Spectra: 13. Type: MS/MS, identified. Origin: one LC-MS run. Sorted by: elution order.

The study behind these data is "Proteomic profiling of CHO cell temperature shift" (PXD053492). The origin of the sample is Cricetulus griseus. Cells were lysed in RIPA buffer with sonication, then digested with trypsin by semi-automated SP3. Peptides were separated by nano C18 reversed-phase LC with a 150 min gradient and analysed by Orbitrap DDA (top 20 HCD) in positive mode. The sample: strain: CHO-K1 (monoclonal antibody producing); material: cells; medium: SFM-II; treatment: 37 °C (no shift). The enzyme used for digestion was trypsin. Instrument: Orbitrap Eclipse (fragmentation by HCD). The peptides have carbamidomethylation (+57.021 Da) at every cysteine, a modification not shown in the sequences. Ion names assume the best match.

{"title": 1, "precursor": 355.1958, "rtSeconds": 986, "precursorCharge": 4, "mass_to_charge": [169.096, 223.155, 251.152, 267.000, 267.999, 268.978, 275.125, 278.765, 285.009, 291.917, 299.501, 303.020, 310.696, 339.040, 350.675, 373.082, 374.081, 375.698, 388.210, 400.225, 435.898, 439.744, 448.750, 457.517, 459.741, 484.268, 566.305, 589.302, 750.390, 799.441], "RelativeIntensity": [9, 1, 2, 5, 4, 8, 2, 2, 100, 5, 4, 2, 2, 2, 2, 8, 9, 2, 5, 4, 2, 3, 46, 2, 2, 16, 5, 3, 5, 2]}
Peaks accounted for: y5 (589.30), b2 +IH (251.15), b3 +H (388.21), y3-NH3 (400.23), a2 (223.16)
ID: IHHLLNTGDNRK
Probability: 0.90

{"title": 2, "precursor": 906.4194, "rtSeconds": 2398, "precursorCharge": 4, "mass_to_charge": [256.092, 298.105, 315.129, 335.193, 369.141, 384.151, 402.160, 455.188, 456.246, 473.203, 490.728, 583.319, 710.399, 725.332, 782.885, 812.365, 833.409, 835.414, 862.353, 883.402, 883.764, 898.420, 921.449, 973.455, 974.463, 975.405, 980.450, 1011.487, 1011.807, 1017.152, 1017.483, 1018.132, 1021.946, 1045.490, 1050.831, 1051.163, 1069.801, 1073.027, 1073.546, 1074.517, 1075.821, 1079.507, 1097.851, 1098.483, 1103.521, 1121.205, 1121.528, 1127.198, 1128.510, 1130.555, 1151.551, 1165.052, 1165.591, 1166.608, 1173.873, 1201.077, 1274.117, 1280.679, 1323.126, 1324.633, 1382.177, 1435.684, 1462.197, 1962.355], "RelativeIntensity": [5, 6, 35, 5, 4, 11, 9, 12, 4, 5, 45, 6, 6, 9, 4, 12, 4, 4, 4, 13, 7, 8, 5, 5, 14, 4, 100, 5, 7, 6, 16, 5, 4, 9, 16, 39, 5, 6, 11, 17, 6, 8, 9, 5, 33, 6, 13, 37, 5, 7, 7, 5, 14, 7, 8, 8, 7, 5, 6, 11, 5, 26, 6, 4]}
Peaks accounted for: y3 +TSK (335.19), y7 (725.33), y8 +S (812.37), y9 +A (883.40), y10 +P (980.45), y10++ (490.73), y11 +V (1079.51), y15 (1435.68), y21++ (1073.03), y24++ +CQN (1274.12), y25++ +T (1324.63), y27+++ +CI (974.46), y28+++ +Q (1017.15), y29+++ +T (1050.83), y30+++ +A (1074.52), y31+++ +S (1103.52), y32+++ +A (1127.20), b3 +NEA (315.13), b4 +S (402.16), b5 +A (473.20), b8 +TQC (862.35), b9 +I (975.41), b3-NH3 (298.11), b4-H2O (384.15), b5-H2O (455.19), b18-NH3++ (1021.95), internal PTSAV (456.25), internal PNKQNK (710.40), y28+++ iso1 (1017.48), y29+++ iso1 (1051.16)
ID: NEASATQCITCQNPNKQNKPTSAVPASSSSETSK
Probability: 0.99

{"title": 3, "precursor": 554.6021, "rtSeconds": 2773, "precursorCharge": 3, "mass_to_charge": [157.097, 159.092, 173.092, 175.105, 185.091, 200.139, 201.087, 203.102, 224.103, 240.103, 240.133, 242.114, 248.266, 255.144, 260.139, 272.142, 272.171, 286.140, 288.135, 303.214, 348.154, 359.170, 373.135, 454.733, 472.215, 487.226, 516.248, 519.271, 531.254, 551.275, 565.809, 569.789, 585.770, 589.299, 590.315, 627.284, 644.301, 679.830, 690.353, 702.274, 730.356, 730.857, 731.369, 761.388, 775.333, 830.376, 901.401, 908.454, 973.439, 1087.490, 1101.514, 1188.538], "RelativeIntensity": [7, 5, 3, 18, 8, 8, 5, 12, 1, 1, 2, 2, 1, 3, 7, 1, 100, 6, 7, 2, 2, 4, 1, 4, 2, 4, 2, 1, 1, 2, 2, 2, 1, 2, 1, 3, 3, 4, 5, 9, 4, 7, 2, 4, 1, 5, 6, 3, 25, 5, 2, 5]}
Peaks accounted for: y2 +PR (272.17), y4 +ED (516.25), y5 +Q (644.30), y6 +M (775.33), y8 +PT (973.44), y8++ (487.23), y9 +K (1101.51), y9++ (551.28), y11++ +WA (679.83), y12++ +T (730.36), b2 +TT (203.10), y2-NH3 (255.14), y5-NH3 (627.28), b2-H2O (185.09), b3-H2O (286.14), b4-H2O (472.22), a2 (175.11), internal AK (200.14), internal TW-CO (260.14), internal TW (288.14), internal TWA (359.17), internal QED (373.14), internal PTMQED (702.27), W immonium (159.09), y12++ iso1 (730.86)
ID: TTTWAKPTMQEDPR
Probability: 0.99

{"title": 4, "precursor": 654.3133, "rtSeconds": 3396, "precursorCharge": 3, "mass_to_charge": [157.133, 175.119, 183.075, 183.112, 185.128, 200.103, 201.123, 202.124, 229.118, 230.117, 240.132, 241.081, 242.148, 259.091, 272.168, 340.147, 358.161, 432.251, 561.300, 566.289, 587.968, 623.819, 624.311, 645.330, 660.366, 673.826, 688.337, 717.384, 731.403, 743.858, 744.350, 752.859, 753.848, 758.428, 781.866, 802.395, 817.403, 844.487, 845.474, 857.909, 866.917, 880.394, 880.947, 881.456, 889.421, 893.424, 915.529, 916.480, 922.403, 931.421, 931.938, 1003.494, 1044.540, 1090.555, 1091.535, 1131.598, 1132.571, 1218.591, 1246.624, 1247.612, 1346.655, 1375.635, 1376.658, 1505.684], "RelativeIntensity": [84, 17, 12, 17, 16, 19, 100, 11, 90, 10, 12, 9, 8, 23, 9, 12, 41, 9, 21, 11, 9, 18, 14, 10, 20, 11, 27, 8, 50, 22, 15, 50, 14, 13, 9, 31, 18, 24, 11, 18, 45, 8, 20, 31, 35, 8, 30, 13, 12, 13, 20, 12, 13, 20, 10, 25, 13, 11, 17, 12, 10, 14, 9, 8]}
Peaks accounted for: y1 +R (175.12), y3 +KE (432.25), y4 +E (561.30), y5 +V (660.37), y6 +A (731.40), y7 +L (844.49), y8 +A (915.53), y10 +SE (1131.60), y11 +D (1246.62), y11++ (623.82), y12++ +E (688.34), y13++ +E (752.86), y14++ +V (802.40), y15++ +E (866.92), b2 +VE (229.12), b3 +E (358.16), y13-H2O++ (743.86), y13-NH3++ (744.35), y15-H2O++ (857.91), b3-H2O (340.15), a2 (201.12), internal AL-CO (157.13), internal AL (185.13), internal EE-H2O (241.08), internal EE (259.09), a2 iso1 (202.12)
ID: VEEVEEDSEALAVEKER
Probability: 0.99

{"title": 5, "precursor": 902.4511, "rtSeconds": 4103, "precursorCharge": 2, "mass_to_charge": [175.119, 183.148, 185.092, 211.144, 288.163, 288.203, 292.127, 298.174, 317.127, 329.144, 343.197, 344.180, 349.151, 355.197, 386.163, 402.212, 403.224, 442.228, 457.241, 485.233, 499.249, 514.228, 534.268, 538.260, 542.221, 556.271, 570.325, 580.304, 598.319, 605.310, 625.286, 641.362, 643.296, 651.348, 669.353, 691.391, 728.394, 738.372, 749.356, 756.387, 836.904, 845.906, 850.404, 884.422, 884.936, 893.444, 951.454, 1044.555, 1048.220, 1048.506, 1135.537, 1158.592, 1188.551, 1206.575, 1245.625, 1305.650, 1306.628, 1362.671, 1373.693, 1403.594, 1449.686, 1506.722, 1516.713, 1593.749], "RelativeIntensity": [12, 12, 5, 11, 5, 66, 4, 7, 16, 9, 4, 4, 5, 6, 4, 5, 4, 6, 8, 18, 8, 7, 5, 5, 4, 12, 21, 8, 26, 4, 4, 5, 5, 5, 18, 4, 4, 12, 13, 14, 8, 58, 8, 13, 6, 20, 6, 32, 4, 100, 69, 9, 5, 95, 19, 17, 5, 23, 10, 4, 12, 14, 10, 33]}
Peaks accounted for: y1 +R (175.12), y2 +I (288.20), y3 +D (403.22), y4 +M (534.27), y5 +A (605.31), y7 +GS (749.36), y8 +T (850.40), y9 +T (951.45), y10 +P (1048.51), y11 +S (1135.54), y12 +A (1206.58), y13 +V (1305.65), y14 +G (1362.67), y15 +S (1449.69), y16 +G (1506.72), y17 +S (1593.75), y18++ +P (845.91), b2 +LP (211.14), b3 +S (298.17), b4 +G (355.20), b5 +S (442.23), b6 +G (499.25), b7 +V (598.32), b8 +A (669.35), b9 +S (756.39), y12-H2O (1188.55), y18-H2O++ (836.90), b7-H2O (580.30), b8-H2O (651.35), b9-H2O (738.37), a2 (183.15), a7 (570.33), a8 (641.36), a9 (728.39), prec-H2O++ (893.44), internal PS (185.09), internal PSGS (329.14), internal PSGSGV (485.23)
ID: LPSGSGVASPTTGSAMDIR
Probability: 0.99

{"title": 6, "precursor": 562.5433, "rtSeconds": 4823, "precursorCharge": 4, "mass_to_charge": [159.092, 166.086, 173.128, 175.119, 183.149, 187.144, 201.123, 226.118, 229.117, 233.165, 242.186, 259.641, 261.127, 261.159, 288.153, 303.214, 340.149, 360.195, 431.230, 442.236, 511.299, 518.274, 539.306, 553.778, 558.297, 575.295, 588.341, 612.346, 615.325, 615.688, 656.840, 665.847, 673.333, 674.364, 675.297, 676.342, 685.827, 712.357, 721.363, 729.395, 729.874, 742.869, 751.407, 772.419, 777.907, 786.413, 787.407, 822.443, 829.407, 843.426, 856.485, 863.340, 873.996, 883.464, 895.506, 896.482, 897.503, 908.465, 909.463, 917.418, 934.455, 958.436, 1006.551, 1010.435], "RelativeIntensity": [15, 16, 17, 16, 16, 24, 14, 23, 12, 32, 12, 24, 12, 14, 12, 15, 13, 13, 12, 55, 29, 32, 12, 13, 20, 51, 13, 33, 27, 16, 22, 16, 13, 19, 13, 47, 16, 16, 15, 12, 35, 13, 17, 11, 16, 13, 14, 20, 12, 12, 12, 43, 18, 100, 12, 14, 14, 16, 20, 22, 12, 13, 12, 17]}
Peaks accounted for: y1 +R (175.12), y4 +PVM(ox) (518.27), y4++ (259.64), y5 +G (575.30), y5++ (288.15), y6 +T (676.34), b7 (675.30), b9 +EL (917.42), b12++ +KLA (615.33), b13++ +T (665.85), b14++ +Q (729.87), b15++ +L (786.41), b16+++ +T (558.30), y5-CH4SO (511.30), y6-CH4SO (612.35), b13-H2O++ (656.84), b14-NH3++ (721.36), b15-NH3++ (777.91)
ID: KGDSSAEELKLATQLTGPVM(ox)R
Probability: 0.90

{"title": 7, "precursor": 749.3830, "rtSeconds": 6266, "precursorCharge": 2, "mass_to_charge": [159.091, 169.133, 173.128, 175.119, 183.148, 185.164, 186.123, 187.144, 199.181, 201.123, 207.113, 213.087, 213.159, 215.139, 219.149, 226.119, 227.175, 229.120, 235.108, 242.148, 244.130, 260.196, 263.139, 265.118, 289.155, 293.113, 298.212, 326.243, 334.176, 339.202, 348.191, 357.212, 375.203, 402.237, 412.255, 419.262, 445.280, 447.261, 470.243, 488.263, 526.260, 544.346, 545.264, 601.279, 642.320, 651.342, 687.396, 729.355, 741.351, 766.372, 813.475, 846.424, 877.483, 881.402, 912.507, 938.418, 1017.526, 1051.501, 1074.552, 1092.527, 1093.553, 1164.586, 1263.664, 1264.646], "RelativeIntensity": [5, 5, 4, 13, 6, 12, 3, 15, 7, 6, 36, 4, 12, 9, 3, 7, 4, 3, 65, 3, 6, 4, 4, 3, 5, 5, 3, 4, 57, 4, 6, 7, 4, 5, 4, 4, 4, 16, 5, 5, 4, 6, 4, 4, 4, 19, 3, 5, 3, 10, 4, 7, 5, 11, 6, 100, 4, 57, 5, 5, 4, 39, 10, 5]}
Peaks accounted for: y1 +R (175.12), y5 (651.34), y6 +D (766.37), y7 +D (881.40), y8 +G (938.42), y9 +L (1051.50), y9++ (526.26), y10 +L (1164.59), y11 +V (1263.66), b2 +AY (235.11), b3 +V (334.18), b4 +L (447.26), a2 (207.11), a4 (419.26), internal VL-CO (185.16), internal LL-CO (199.18), internal VL (213.16), internal LL (227.18), internal YV (263.14), internal VLL (326.24), internal SFL (348.19)
ID: AYVLLGDDSFLER
Probability: 0.99

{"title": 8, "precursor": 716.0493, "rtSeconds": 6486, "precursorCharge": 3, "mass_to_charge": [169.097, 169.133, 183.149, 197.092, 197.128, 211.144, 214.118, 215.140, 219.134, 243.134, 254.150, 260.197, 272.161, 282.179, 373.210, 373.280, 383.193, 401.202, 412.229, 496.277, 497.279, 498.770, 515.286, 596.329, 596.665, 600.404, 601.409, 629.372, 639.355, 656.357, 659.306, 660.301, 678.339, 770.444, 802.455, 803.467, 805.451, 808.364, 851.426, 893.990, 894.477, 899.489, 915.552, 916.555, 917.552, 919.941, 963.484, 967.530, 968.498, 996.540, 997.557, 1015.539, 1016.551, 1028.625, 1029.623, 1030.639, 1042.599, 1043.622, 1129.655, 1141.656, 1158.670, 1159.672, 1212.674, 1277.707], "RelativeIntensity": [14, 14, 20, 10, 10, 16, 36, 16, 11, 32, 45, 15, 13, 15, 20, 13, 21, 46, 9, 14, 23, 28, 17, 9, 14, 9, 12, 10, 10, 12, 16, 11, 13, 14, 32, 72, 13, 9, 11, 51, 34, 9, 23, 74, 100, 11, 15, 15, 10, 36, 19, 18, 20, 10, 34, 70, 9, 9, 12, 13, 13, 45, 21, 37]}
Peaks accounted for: y2 +LK (260.20), y3 +L (373.28), y7 (770.44), y8 +E (899.49), y9 +P (996.54), y9++ (498.77), y12 +PLA (1277.71), y12++ (639.36), y19++ (1016.55), b6 (659.31), b8-H2O (851.43)
ID: NETSLNPLPLAPEEGNPLLK
Probability: 0.90
Looks chimeric with: GTIEILSDVQLIK, 2+, precursor 714.92. Ions: b3 (272.16), b4 (401.20), y5 (600.40), y8 (915.55)

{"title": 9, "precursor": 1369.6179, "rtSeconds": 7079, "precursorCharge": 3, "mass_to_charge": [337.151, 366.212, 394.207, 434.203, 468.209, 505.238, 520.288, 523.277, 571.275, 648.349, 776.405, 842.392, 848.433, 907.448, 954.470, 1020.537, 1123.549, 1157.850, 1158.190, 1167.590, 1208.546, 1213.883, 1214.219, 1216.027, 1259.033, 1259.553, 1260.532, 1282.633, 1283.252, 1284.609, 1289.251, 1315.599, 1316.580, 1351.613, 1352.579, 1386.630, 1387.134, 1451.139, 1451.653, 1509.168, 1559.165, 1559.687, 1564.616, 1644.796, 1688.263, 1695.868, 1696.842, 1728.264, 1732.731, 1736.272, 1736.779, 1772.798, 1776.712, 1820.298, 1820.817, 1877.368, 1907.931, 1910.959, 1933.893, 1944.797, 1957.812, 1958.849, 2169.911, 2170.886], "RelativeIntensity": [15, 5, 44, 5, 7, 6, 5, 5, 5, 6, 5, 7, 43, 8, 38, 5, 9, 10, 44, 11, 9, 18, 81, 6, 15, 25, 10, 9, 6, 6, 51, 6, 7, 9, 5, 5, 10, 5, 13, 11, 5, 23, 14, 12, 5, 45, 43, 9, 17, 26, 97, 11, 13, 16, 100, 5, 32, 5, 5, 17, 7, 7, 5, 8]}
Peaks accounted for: y4 (520.29), y5 +Q (648.35), y6 +Q (776.41), y7 +M (907.45), y8 +L (1020.54), y9 +F (1167.59), y10 +D (1282.63), y14 (1695.87), y14++ (848.43), y16 +PD (1907.93), y16++ (954.47), y21++ (1259.03), y22++ +I (1315.60), y24++ +AA (1386.63), y25++ +E (1451.14), y27++ +TD (1559.17), y31++ (1736.27), y33++ +PA (1820.30), b4 (468.21), b18-NH3 (1820.82), internal PQPA (394.21), internal PSGLTD (571.28), y24++ iso1 (1387.13), y25++ iso1 (1451.65), y31++ iso1 (1736.78)
ID: (ac)-AEPQPAPSGLTDEAAISCCSDPDPSTKDFLMQQTMLR
Probability: 0.90

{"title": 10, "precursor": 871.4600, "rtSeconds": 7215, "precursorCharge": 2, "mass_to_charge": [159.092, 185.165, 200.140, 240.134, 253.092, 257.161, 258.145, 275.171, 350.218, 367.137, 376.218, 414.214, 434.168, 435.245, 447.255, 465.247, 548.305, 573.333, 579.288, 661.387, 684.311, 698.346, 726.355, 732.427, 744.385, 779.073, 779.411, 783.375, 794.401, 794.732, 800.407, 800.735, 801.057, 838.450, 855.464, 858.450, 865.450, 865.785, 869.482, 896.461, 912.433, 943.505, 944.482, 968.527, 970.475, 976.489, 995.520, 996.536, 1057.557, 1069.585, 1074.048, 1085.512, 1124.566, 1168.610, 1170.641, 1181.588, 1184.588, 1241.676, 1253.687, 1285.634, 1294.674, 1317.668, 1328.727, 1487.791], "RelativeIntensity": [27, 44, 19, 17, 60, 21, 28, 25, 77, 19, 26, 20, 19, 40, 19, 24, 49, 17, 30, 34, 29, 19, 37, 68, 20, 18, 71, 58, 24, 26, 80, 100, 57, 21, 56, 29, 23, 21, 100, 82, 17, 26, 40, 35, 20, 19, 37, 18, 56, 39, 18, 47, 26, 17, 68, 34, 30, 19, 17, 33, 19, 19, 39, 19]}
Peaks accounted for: y5 (573.33), y8 +QQD (944.48), y9 +L (1057.56), y10 +I (1170.64), y11 +A (1241.68), y12 +S (1328.73), b3 +NLW (414.21), a2 (200.14), W immonium (159.09)
ID: NLWSAILQQDGVLER
Probability: 0.90
Looks chimeric with: VIHDNFGIVEGLM(ox)TTVHAITATQK, 3+, precursor 871.12. Ions: y2 (275.17), b3 (350.22), y3 (376.22), y4 (447.26), b4 (465.25), y5 (548.31), b5 (579.29), y6 (661.39), b6 (726.36), y7 (732.43), b7 (783.38), y8 (869.48), b8 (896.46), b9 (995.52), b10 (1124.57), b11 (1181.59), b12 (1294.67), y14 (1487.79)

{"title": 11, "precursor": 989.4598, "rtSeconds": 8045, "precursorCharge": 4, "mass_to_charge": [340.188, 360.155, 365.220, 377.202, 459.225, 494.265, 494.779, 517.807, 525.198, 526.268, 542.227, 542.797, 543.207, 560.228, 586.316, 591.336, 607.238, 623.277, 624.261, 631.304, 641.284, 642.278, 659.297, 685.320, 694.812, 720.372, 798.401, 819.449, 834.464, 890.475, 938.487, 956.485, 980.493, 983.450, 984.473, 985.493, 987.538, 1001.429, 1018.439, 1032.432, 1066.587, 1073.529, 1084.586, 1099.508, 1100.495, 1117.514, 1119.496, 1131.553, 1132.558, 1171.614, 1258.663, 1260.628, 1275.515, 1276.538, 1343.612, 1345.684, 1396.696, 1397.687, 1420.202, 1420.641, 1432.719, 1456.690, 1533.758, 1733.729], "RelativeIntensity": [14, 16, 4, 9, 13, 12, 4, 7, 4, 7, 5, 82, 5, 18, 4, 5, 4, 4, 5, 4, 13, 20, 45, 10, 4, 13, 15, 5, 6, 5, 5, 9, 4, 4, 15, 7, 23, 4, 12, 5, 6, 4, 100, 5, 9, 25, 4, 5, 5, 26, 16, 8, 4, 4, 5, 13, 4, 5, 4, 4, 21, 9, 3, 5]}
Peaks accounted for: y3 +TEK (377.20), y5 +TI (591.34), y6 +E (720.37), y7 +V (819.45), y8 +A (890.48), y9 +P (987.54), y9++ (494.27), y10 +P (1084.59), y10++ (542.80), y11 +S (1171.61), y11++ (586.32), y12 +S (1258.66), y13 +S (1345.68), y14 +S (1432.72), b5 (560.23), b6 +V (659.30), b9 +PFD (1018.44), b10 +V (1117.51), b12 +PE (1343.61), b13 +L (1456.69), y10-H2O (1066.59), b5-H2O (542.23), b5-NH3 (543.21), b6-H2O (641.28), b6-NH3 (642.28), b9-NH3 (1001.43), b10-H2O (1099.51), b10-NH3 (1100.50), a6 (631.30), internal PEL (340.19), internal PFD (360.16), internal PPAV (365.22), internal VPFD (459.23), internal PELW (526.27), internal PFDVPE (685.32)
ID: TSNQEVPFDVPELWFEDDSSSLSSSSPPAVETITEK
Probability: 0.90

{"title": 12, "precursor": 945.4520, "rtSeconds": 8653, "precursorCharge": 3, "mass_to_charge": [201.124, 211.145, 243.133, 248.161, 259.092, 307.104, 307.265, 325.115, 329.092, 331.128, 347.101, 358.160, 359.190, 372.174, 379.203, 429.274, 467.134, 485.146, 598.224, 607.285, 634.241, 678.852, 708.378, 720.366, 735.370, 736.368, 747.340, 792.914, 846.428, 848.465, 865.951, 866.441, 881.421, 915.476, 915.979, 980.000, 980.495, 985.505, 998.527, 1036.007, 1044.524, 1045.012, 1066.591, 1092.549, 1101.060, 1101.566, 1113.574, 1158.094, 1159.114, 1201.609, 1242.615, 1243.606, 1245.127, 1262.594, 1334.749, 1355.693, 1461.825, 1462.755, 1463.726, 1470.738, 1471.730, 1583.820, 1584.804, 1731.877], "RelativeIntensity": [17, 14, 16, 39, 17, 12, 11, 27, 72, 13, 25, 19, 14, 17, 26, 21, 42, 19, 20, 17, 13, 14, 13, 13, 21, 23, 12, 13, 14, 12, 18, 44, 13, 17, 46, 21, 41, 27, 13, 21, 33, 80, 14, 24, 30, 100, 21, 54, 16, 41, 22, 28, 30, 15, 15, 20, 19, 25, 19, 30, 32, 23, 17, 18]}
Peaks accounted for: y2 +TK (248.16), y3 +M (379.20), y6 +NEL (735.37), y7 +L (848.47), y8 +H (985.51), y9 +Q (1113.57), y10 +E (1242.62), y11 +L (1355.69), y12 +D (1470.74), y13 +L (1583.82), y14++ +F (865.95), y15++ +V (915.48), y16++ +E (980.00), y17++ +E (1044.52), y18++ +L (1101.06), b3 +EGC (347.10), b6 +SSL (634.24), b7 +L (747.34), y6-H2O++ (359.19), y17-NH3++ (1036.01), y18-NH3++ (1092.55), b3-H2O (329.09), internal EEV (358.16), internal LEE (372.17), y16++ iso1 (980.50), y12 iso1 (1471.73)
ID: EGCSSLLEEVFLDLEQHLNELMTK
Probability: 0.99

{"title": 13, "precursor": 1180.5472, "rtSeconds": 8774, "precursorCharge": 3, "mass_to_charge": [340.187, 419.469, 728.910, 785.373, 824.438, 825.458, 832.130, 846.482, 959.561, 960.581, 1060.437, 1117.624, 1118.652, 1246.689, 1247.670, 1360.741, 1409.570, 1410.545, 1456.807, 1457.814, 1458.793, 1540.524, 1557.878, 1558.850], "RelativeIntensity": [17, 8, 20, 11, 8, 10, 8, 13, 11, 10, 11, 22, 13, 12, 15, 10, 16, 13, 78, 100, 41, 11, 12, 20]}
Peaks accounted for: y7 (846.48), y8 +I (959.56), y10 +SA (1117.62), y11 +E (1246.69), y13 +PL (1456.81), y13++ (728.91), y14 +T (1557.88), b7 (785.37), b9 +DC (1060.44), b12 +SFD (1409.57), internal PLE (340.19), y13 iso1 (1457.81)
ID: IEEGENLDCSFDMEAELTPLESAINVLEMIK
Probability: 0.90